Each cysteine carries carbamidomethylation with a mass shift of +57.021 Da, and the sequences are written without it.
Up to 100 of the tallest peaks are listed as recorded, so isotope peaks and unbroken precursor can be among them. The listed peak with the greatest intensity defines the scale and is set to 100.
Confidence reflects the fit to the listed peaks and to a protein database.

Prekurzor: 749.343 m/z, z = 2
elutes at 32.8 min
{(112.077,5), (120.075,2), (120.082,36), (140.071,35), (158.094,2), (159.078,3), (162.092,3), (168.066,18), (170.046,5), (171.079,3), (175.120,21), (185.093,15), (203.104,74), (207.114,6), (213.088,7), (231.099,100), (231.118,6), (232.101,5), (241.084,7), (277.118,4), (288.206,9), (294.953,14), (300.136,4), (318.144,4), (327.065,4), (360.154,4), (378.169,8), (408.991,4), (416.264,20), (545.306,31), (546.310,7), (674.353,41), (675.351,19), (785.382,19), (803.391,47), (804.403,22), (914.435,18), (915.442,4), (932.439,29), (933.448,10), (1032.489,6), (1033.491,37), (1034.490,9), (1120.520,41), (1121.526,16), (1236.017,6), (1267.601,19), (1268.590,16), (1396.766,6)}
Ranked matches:
  TEFSTQ(deam)EEEQLR [confident]
Modified residues: deamidation on Q6
Calculated mass: 1496.6631 Da
Explained intensity: 77%
Source protein: Phytanoyl-CoA dioxygenase domain-containing protein 1 (PHYHD1, Q5SRE7)
Organism: Homo sapiens
Neutral mass: 1496.671 Da
Order not shown by the fragments: T1-E2
Explained peaks:
m/z 175.12: y1+
m/z 288.21: y2+
m/z 416.26: y3+
m/z 545.31: y4+
m/z 674.35: y5+
m/z 803.39: y6+
m/z 932.44: y7+
m/z 1033.49: y8+
m/z 1120.52: y9+
m/z 1267.60: y10+
m/z 231.10: b2+
m/z 378.17: b3+
m/z 158.09: y1-NH3+
m/z 785.38: y6-H2O+
m/z 914.44: y7-H2O+
m/z 213.09: b2-H2O+
m/z 360.15: b3-H2O+
m/z 203.10: a2+
m/z 277.12: internal EF
m/z 120.08: F immonium
m/z 232.10: b2+ isotope
m/z 546.31: y4+ isotope
m/z 675.35: y5+ isotope
m/z 915.44: y7-H2O+ isotope
m/z 933.45: y7+ isotope
m/z 1034.49: y8+ isotope
m/z 1121.53: y9+ isotope

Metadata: The biological source of the sample is Homo sapiens. Digestion enzyme: trypsin. Fragmentation was carried out by HCD.